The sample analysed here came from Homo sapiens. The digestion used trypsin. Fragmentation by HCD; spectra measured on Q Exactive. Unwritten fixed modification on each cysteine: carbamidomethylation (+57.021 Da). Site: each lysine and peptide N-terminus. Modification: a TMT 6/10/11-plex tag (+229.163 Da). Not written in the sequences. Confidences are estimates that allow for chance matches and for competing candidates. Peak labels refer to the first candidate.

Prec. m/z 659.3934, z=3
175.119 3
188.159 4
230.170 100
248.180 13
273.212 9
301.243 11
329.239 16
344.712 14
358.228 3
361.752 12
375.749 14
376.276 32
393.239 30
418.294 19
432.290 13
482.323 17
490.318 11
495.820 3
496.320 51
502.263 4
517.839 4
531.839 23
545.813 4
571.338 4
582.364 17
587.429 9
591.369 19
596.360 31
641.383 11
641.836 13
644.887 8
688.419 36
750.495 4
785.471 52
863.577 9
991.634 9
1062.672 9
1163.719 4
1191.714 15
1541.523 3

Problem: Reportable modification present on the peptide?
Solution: No reportable modification.

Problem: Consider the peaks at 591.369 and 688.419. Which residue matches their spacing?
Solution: The separation is 97.050, consistent with proline (P) at residue mass 97.053.

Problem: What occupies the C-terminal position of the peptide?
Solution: That is lysine (K).

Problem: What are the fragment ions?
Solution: 376.276 -> y1, 490.318 -> y2, 591.369 -> y3, 688.419 -> y4, 344.712 -> y4(2+), 785.471 -> y5, 393.239 -> y5(2+), 587.429 -> b1, 750.495 -> b2, 375.749 -> b2(2+), 863.577 -> b3, 432.290 -> b3(2+), 991.634 -> b4, 496.320 -> b4(2+), 1062.672 -> b5, 531.839 -> b5(2+), 1191.714 -> b6, 596.360 -> b6(2+), 644.887 -> b7(2+), 1163.719 -> a6, 230.170 -> tag ion

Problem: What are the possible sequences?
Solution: KYIQAEPPTNK, 0.90

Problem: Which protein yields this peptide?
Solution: SWI/SNF complex subunit SMARCC2 (SMARCC2, Q8TAQ2), residues 37 to 47.

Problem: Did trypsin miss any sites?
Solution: 1; cleavage was missed after K1.

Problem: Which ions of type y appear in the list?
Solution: y1, y2, y3, y4 and y5.